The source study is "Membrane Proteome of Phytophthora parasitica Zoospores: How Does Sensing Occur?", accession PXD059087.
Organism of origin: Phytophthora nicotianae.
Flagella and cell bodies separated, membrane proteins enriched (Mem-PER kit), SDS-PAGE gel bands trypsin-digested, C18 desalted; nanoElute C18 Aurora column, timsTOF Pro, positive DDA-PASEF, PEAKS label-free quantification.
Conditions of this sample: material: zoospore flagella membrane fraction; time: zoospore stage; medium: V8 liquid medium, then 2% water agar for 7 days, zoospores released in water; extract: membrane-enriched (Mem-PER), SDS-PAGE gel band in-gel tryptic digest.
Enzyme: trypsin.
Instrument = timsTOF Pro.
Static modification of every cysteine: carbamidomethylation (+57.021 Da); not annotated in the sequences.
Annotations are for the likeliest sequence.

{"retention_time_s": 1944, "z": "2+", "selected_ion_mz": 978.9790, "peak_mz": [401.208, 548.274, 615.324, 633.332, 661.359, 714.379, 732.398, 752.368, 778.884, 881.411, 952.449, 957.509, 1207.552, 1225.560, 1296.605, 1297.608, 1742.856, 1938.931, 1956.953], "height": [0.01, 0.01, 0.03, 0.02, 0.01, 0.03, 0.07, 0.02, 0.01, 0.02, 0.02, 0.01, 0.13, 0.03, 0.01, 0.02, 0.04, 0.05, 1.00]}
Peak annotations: 401.208 is b(4), 548.274 is b(5), 661.359 is b(6), 714.379 is b(7)-H2O, 732.398 is b(7), 752.368 is y(6), 778.884 is y(13)^2, 881.411 is y(7), 952.449 is y(8), 1207.552 is y(10)-H2O, 1225.560 is y(10), 1296.605 is y(11), 1297.608 is y(11) isotope, 1742.856 is y(15), 1956.953 is parent
Leading candidate: DVSVFLAW(ox)AAEPEHDVR
Confidence in the match: leaning
Next best: none close
Measured neutral mass: 1955.943 Da